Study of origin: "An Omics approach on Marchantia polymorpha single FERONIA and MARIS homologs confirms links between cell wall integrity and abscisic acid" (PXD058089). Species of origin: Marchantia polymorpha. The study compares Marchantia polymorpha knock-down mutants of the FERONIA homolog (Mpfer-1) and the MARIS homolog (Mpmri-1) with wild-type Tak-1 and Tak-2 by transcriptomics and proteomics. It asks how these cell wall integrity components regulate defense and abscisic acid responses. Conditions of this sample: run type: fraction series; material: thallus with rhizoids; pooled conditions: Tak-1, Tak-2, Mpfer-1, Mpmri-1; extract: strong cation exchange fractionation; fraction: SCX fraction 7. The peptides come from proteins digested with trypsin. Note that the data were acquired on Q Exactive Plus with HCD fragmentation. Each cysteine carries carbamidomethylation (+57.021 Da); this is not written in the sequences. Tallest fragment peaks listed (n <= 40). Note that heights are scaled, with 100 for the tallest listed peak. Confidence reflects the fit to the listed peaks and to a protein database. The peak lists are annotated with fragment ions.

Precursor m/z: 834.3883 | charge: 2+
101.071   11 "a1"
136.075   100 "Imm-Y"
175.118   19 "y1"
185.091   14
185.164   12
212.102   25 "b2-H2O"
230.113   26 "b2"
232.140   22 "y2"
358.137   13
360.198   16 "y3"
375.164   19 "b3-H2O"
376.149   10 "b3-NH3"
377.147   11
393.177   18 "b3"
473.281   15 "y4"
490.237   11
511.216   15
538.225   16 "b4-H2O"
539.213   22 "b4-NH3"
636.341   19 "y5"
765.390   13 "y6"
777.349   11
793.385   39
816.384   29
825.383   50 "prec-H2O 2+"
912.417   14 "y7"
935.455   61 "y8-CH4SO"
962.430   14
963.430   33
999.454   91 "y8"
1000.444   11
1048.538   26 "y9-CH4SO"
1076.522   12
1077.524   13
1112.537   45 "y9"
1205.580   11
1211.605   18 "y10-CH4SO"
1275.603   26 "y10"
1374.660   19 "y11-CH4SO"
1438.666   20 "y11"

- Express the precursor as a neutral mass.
  1666.762 Da, found by subtracting 1.00728 from the m/z and multiplying the difference by 2.

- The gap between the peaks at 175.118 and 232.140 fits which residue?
  For a gap of 57.022, the match is glycine (G), with residue mass 57.021.

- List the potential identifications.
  {"QTYYISM[Oxidation]EYLQGR": 0.99}

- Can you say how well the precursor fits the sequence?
  Theoretical m/z 834.3903; mass error -2.4 ppm.

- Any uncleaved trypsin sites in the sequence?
  Missed cleavages: none.